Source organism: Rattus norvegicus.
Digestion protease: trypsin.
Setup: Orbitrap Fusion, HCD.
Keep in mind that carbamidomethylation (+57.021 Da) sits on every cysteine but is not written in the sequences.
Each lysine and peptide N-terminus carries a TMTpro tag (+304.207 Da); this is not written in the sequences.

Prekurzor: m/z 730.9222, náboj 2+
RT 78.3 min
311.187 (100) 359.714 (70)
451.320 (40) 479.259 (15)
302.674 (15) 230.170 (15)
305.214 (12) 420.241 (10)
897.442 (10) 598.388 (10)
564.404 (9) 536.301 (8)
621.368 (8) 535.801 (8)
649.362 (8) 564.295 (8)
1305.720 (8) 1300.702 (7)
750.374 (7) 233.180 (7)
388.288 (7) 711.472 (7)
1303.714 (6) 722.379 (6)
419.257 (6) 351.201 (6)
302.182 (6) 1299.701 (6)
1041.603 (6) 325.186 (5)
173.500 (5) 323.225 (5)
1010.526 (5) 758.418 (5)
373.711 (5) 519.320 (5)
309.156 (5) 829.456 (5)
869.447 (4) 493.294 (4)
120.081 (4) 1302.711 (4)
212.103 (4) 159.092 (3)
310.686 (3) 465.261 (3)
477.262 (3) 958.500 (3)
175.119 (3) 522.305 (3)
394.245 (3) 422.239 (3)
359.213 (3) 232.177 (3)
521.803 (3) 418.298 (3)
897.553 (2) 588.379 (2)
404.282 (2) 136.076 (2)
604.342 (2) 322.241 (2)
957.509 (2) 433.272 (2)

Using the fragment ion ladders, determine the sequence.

The precursor at m/z 730.9222, charge 2+, has a neutral mass of 1459.830 Da.

y series from the C-terminal end, starting value H2O + H+ (19.018):
y1 451.320: +432.302 = K(+304.21)
y2 564.404: +113.084 = L/I
y3 711.472: +147.068 = F
y4 897.553: +186.081 = W
y6 1041.603: +144.050 = a gap that could be G + S
From the final y ion to the full peptide (MH+): 419.23 = D with the terminal +304.21

b ladder, starting at 1.007 for a proton, read from the N-terminus:
b1 420.241: +419.234 = D with the terminal +304.21
b2 477.262: +57.021 = G
b3 564.295: +87.033 = S
b4 750.374: +186.079 = W
b5 897.442: +147.068 = F
b6 1010.526: +113.084 = L/I
What is left from the last b ion to MH+ less water: 432.30 = K(+304.21)

The sequence assigned to this spectrum is DGSWFLK, and its computed mass is 1459.832 Da. The mass differences alone cannot distinguish L from I.

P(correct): 0.99
Fragment annotation: 451.320 (y_1), 564.404 (y_2), 711.472 (y_3), 897.553 (y_4), 1041.603 (y_6), 420.241 (b_1), 477.262 (b_2), 564.295 (b_3), 750.374 (b_4), 897.442 (b_5), 1010.526 (b_6), 536.301 (a_3), 722.379 (a_4), 869.447 (a_5), 120.081 (immonium F), 159.092 (immonium W), 305.214 (whole tag)